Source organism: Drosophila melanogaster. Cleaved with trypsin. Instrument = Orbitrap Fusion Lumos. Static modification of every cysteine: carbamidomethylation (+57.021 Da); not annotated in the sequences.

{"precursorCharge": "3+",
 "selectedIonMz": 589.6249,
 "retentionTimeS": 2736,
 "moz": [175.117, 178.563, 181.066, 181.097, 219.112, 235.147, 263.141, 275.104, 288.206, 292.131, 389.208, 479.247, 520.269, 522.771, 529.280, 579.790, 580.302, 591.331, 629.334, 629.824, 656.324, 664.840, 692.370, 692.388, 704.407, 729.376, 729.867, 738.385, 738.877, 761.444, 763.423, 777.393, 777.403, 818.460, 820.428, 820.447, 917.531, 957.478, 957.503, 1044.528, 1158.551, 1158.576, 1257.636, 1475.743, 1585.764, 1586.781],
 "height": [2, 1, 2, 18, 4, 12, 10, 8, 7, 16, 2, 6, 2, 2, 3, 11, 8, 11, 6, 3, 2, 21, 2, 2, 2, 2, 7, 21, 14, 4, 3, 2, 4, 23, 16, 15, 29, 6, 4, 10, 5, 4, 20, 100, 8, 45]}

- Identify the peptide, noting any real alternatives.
  YQFAVNSHGAFQELR [0.99]

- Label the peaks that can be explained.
  y1: 175.12
int. FA: 219.11
b2-NH3: 275.10
y2: 288.21
b2: 292.13
y8 2+: 479.25
y9 2+: 522.77
y10 2+: 579.79
y12-NH3 2+: 656.32
y12 2+: 664.84
y5: 692.37
y13-H2O 2+: 729.38
y13-NH3 2+: 729.87
y13 2+: 738.39
y6: 763.42
y7: 820.43
y8: 957.48
y9: 1044.53
y10: 1158.58
y11: 1257.64
y13: 1475.74
y14-H2O: 1585.76
y14-NH3: 1586.78

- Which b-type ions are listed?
  b2.